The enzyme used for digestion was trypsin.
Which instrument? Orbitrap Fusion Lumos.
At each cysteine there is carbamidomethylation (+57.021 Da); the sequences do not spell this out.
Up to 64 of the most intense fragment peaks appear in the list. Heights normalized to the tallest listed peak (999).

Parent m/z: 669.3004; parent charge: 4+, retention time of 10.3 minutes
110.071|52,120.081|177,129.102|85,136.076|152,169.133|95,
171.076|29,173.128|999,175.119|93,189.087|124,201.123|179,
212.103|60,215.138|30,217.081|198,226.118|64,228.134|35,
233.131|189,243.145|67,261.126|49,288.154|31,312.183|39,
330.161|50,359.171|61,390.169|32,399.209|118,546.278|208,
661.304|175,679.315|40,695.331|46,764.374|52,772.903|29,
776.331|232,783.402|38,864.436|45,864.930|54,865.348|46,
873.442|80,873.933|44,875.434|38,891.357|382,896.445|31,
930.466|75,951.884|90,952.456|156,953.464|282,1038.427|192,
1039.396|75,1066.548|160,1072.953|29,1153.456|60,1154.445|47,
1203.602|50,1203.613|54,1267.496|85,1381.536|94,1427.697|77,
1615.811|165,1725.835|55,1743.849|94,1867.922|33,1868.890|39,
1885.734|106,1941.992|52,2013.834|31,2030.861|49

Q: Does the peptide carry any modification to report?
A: No, none to report.

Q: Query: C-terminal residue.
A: The residue is arginine (R).

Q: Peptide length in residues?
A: It contains 22 residues.

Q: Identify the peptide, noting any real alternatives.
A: SLSEINKPNFYNNDFDDDFSHR
Conf.: 99%

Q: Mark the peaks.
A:
175.12,y1
399.21,y3
546.28,y4
661.30,y5
776.33,y6
891.36,y7
1038.43,y8
1153.46,y9
1267.50,y10
1381.54,y11
951.88,y15++
2030.86,y16
1072.95,y17++
201.12,b2
288.15,b3
1885.73,y15-NH3
2013.83,y16-NH3
173.13,a2
189.09,int SE-CO
212.10,int PN
217.08,int SE
228.13,int IN
243.15,int NK
359.17,int PNF
110.07,Imm-H
120.08,Imm-F
136.08,Imm-Y